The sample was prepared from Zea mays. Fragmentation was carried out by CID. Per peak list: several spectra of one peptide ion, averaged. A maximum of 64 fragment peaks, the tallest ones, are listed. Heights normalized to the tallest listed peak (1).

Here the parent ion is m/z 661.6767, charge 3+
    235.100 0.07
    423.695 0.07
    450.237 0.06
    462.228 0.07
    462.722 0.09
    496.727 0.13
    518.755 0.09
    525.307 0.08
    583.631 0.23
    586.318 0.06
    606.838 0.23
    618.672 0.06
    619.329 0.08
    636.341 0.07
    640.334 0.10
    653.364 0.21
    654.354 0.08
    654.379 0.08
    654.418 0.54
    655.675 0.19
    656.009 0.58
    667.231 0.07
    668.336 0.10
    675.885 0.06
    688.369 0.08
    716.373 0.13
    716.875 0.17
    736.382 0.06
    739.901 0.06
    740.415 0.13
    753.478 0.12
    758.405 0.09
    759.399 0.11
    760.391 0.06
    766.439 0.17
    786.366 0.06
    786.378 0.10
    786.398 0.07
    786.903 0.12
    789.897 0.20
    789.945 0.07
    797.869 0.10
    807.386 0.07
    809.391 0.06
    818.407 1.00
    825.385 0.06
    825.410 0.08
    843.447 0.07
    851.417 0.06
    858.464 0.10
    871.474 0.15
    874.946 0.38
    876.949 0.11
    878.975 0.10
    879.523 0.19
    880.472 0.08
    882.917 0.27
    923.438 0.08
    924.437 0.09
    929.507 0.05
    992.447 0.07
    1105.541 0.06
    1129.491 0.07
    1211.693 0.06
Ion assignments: 654.42 -> y6, 753.48 -> y7 +V, 1211.69 -> y11, 716.37 -> y13^2 +GY, 789.90 -> y14^2 +M[Oxidation], 818.41 -> y15^2 +G, 874.95 -> y16^2 +I, 583.63 -> y16^3, 235.10 -> b2 +SF, 786.40 -> y15-64^2, 809.39 -> y15-18^2, 640.33 -> prec-64^3, 655.68 -> prec-18^3, 656.01 -> prec-17^3, 716.88 -> y13^2 13C, 786.90 -> y15-64^2 13C
Likeliest peptide: SFIGM[Oxidation]GYYGTHVPAVVLR (very likely, 90%)
Modified residues: oxidation on M5
Elemental formula: C92H139N23O24S
Monoisotopic mass: 1982.0084 Da
Order not fixed by the main ion series: S1-F2, G6-Y7, Y8-H11, P13-R18